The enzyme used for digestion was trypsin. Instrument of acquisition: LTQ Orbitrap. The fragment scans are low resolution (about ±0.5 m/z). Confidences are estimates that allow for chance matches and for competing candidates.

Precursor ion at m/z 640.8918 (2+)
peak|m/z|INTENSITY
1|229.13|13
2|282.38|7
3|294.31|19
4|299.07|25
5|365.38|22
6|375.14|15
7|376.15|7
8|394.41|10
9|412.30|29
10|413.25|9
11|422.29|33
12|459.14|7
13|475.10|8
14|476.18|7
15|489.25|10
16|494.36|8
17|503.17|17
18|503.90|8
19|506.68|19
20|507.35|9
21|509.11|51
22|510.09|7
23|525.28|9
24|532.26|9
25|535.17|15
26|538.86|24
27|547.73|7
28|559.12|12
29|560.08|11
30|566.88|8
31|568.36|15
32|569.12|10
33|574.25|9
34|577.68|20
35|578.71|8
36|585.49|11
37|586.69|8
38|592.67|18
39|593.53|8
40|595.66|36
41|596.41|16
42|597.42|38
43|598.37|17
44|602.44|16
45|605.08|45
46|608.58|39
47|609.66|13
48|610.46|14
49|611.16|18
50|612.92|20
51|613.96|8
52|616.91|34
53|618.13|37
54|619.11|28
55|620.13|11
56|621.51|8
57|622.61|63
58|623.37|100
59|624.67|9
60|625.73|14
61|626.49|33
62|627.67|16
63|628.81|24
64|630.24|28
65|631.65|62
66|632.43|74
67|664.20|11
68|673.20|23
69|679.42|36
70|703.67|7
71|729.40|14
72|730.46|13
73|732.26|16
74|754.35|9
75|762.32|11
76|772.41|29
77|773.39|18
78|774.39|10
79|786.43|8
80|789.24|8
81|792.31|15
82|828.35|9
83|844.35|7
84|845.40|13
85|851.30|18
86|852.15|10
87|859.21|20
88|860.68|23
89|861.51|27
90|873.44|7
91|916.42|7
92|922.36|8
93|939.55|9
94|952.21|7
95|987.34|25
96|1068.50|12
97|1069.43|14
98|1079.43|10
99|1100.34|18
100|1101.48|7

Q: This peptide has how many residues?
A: Residue count: 11.

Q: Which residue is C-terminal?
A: The residue is arginine (R).

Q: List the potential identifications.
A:
  VLEFIAVSQLR(+6.02) | 99%

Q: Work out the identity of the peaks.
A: y2 = 294.31, y3 = 422.29, b4 = 489.25, y4 = 509.11, y4 M+1 = 510.09, b5 = 602.44, y5 = 608.58, y5 M+1 = 609.66, prec-H2O^2 = 631.65, y6 = 679.42, b7-H2O = 754.35, b7 = 772.41, b7 M+1 = 773.39, y7 = 792.31, y8-NH3 = 922.36, y8 = 939.55, y9 = 1068.50